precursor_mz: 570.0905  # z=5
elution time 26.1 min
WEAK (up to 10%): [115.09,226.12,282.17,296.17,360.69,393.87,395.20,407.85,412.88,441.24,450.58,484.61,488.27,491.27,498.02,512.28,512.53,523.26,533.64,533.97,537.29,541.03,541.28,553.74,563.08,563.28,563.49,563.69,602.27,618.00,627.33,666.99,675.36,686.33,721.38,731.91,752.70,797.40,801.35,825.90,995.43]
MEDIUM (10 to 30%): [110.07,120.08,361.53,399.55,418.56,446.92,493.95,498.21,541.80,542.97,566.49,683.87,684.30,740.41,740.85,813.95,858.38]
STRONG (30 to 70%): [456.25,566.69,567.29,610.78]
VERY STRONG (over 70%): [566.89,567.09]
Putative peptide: HRSPLEKPHNGLLFPQHGDYQYGR (confidence 0.99)
Calculated mass: 2845.4161 Da | Precursor mass error: +0.0 ppm | Backbone bonds with an ion: 15 of 23 | Residues the ladder does not order: H1-L5, P8-H9, P15-Q16, Y22-R24
Marked peaks: 566.89 precursor-NH3^5 M+1 | 567.09 precursor-NH3^5 M+2 | 566.69 precursor-NH3^5 | 610.78 y10++ | 456.25 b12+++ | 567.29 precursor-NH3^5 M+3 | 493.95 b13+++ | 740.41 b13++ | 858.38 y7 | 740.85 y12++ | 542.97 b14+++ | 813.95 b14++ | 566.49 precursor-H2O^5 | 418.56 b11+++ | 541.80 b9++ | 683.87 b12++ | 120.08 imm. F | 399.55 b10+++ | 110.07 imm. H | 361.53 b9+++ | 686.33 y5 | 226.12 internal PQ | 995.43 y8 | 825.90 y14++ | 395.20 y3 | 296.17 b5++ | 602.27 y10-NH3++ | 666.99 y17+++ | 801.35 y6 | 618.00 b16+++ | 675.36 b12-NH3++ | 627.33 b11++ | 797.40 y13++ | 360.69 b6++ | 523.26 y4 | 752.70 y19+++

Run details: Experimental condition: run type: standard. Fragmentation was done with HCD. Material: synthetic peptides.